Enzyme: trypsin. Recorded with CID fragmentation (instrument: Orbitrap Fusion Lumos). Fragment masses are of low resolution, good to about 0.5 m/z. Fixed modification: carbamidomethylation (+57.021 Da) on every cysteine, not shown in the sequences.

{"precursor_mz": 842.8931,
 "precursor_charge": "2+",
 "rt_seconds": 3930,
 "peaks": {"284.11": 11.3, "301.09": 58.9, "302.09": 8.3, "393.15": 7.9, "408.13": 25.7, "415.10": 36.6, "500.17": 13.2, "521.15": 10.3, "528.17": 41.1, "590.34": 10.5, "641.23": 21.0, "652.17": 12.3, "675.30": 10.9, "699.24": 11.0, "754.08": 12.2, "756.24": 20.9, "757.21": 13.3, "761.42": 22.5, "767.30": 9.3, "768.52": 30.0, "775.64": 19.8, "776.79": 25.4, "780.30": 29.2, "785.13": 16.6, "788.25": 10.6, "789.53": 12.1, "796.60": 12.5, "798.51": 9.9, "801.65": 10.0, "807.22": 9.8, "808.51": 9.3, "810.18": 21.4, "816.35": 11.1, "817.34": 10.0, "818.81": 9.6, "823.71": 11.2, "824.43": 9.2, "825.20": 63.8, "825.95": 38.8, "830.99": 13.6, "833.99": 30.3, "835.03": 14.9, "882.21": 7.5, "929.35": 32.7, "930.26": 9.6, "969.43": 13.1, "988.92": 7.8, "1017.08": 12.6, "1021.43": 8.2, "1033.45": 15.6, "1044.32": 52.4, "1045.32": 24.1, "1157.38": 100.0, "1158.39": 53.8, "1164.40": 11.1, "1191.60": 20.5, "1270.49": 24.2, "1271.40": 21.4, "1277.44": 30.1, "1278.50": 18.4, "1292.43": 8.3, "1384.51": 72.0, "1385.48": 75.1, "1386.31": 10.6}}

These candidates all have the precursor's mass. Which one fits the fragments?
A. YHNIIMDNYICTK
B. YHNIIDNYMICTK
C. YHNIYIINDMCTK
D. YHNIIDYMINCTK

YHNIIDNYMICTK, candidate B. The number of matched b and y ions is 14 for A, 17 for B, 10 for C and 13 for D.

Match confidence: 99%
Identified fragments:
* 301.09 = b2
* 408.13 = y3
* 415.10 = b3
* 500.17 = a4
* 521.15 = y4
* 528.17 = b4
* 641.23 = b5
* 652.17 = y5
* 756.24 = b6
* 757.21 = b6 isotope
* 761.42 = y12++
* 833.99 = precursor-H2O++
* 929.35 = y7
* 930.26 = y7 isotope
* 1033.45 = b8
* 1044.32 = y8
* 1045.32 = y8 isotope
* 1157.38 = y9
* 1158.39 = y9 isotope
* 1164.40 = b9
* 1270.49 = y10
* 1271.40 = y10 isotope
* 1277.44 = b10
* 1278.50 = b10 isotope
* 1384.51 = y11
* 1385.48 = y11 isotope